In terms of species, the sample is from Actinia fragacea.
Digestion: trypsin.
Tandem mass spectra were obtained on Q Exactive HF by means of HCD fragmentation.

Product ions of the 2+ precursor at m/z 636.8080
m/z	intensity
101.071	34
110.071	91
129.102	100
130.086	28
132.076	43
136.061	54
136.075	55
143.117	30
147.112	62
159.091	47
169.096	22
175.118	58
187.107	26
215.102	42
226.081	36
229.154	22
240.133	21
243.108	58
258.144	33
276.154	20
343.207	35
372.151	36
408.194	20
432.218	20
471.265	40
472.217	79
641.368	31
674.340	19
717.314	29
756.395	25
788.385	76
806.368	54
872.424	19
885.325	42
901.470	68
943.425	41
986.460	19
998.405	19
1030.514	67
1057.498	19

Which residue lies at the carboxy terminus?
R (arginine).

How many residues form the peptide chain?
10 residues in total.

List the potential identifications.
NQEINELQER 0.99

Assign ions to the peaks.
y6 788.385
y7 901.470
y8 1030.514
b2 243.108
y1 175.118
b3 372.151
b2-NH3 226.081
imm(Q) 101.071
y3 432.218
y5 674.340

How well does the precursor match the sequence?
The calculated m/z comes out at 636.8126, for an error of -7.2 ppm.

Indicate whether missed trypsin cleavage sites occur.
The peptide contains none.

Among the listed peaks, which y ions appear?
y1, y3, y5, y6, y7 and y8.